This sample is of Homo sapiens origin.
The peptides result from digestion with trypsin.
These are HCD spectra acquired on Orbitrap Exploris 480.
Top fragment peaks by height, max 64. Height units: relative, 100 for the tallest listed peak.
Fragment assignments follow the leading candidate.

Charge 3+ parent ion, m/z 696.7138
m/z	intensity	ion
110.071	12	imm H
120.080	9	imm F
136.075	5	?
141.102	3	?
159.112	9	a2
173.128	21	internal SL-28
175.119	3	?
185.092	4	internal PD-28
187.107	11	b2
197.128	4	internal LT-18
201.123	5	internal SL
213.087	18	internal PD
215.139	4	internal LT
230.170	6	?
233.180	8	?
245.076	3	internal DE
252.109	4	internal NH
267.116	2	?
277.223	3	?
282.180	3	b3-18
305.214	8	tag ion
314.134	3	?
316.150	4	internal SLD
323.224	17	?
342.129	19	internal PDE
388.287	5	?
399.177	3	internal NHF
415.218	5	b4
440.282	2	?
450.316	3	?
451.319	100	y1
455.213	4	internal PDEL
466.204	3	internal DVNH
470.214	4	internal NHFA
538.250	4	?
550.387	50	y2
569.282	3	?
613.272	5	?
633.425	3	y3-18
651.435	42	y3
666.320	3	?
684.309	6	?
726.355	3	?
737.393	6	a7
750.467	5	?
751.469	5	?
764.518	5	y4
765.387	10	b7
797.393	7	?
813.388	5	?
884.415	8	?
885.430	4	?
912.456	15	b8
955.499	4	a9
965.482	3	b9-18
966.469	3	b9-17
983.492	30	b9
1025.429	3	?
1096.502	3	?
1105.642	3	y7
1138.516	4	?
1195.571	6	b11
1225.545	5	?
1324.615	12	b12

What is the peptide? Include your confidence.
  VSLDVNHFAPDELTVK(+304.21) - 99%

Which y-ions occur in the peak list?
y1, y2, y3, y4 and y7.

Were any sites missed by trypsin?
None present.

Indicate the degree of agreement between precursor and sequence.
The calculated m/z is 696.7147, so the error is -1.3 ppm.